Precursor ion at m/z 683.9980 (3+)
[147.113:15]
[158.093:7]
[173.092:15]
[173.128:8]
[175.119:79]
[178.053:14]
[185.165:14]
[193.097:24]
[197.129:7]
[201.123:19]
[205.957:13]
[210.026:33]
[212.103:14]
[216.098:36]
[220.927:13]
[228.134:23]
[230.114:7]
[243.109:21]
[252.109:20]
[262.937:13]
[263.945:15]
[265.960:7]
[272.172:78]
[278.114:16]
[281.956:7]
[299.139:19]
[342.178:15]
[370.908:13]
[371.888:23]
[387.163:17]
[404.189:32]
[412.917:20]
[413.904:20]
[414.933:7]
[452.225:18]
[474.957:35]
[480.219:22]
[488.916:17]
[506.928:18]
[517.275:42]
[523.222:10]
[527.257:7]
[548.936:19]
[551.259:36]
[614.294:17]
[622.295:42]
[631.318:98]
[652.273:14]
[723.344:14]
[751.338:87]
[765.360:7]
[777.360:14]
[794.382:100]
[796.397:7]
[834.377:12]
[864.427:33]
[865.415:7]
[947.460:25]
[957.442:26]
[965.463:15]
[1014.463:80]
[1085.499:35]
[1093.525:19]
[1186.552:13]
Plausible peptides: {"VENHAAELTAGYYNLNDR": 0.90}
Molecular formula: C88H132N26O31
Theoretical neutral mass: 2048.9552 Da
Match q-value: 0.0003
Measured neutral mass: 2048.972 Da
Peaks accounted for: 794.38 y6, 631.32 y5, 751.34 b7, 1014.46 y8, 175.12 y1, 517.28 y4, 622.30 b6, 551.26 b5, 1085.50 y9, 864.43 b8, 404.19 y3, 957.44 y7, 947.46 b9-H2O, 228.13 internal NL, 480.22 b4, 252.11 internal NH, 1093.53 b11, 201.12 a2, 452.23 a4, 387.16 y3-NH3, 614.29 y5-NH3, 278.11 internal YN, 965.46 b9, 342.18 internal NLN, 173.09 internal TA, 723.34 a7, 212.10 internal TAG-H2O, 777.36 y6-NH3, 1186.55 y10, 230.11 internal TAG, 158.09 y1-NH3

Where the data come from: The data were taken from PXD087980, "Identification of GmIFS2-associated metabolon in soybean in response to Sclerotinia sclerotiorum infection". Species sampled: Glycine max. Recorded for this sample: strain: Williams 82; material: stem; genotype: GmIFS2-YFP transgenic; treatment: Sclerotinia sclerotiorum infection; extract: anti-GFP co-immunoprecipitation. The enzyme used for digestion was trypsin. Mass spectrometer used: Q Exactive.